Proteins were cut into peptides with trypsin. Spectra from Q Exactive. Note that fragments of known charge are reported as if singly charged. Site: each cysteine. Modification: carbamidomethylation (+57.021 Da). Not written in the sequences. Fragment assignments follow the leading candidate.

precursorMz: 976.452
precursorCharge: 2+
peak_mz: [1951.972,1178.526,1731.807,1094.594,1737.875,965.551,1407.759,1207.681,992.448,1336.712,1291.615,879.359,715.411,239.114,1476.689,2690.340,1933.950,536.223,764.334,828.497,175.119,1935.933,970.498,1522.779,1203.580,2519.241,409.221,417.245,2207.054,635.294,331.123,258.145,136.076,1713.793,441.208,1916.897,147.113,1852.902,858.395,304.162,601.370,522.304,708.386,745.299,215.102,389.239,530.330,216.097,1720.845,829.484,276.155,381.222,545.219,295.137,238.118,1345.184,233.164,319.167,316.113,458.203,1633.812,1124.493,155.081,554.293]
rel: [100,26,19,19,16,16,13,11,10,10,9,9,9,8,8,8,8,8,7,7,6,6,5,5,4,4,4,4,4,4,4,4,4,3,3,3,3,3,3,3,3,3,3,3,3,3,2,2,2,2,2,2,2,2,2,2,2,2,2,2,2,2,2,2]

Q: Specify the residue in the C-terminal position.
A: Residue: arginine (R).

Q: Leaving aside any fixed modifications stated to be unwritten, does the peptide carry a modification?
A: Nope.

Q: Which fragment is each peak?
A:
mz,ion
136.08,imm Y
175.12,y1
216.10,internal GTG
319.17,y3
441.21,internal PGTGQ
458.20,b5-H2O
536.22,y5
554.29,internal PGTGQI
635.29,y6
764.33,y7
879.36,y8
992.45,y9
1178.53,y10
1291.62,y11
1476.69,y13
1713.79,y16-H2O
1731.81,y16

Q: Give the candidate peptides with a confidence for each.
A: YGPGTGQIWLDEVGCSGR [confident]

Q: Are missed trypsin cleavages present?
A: Missed cleavages: none.

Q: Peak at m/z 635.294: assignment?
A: Ion y6 is the peak at m/z 635.294: the last 6 residues (VGCSGR), charge 1+.